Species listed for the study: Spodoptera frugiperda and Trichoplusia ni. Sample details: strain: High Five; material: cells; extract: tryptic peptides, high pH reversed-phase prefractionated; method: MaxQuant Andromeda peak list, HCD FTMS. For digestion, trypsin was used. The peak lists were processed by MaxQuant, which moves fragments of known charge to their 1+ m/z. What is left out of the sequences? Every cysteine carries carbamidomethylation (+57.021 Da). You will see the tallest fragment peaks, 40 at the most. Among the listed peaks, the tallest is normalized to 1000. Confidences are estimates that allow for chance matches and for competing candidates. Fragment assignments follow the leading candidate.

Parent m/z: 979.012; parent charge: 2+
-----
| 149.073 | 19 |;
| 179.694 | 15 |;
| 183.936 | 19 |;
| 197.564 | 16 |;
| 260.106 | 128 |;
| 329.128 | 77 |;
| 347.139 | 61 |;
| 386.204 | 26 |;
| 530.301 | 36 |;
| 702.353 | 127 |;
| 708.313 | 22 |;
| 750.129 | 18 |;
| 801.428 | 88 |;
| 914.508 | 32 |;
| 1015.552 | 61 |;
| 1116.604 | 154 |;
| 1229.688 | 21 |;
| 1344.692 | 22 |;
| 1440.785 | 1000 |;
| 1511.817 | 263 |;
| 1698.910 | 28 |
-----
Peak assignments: 530.301 -> y5+, 702.353 -> y7+ +GD, 801.428 -> y8+ +V, 914.508 -> y9+ +L, 1015.552 -> y10+ +T, 1116.604 -> y11+ +T, 1229.688 -> y12+ +L, 1440.785 -> y14+ +PN, 1511.817 -> y15+ +A, 260.106 -> b2+ +MQ, 347.139 -> b3+ +S, 329.128 -> b3-H2O+, 386.204 -> internal QSVA
Ranking:
* MQSVAPNLTTLVGDQVGAR, high, 99%
Theoretical neutral mass: 1956.0099 Da
Explained intensity: 93%
Protein match: Nucleolar protein 56 (LOC113494788, A0A7E5VL44)
Species: Trichoplusia ni
Precursor neutral mass: 1956.009 Da
Order not fixed by the main ion series: M1-Q2, P6-N7, G13-D14, Q15-R19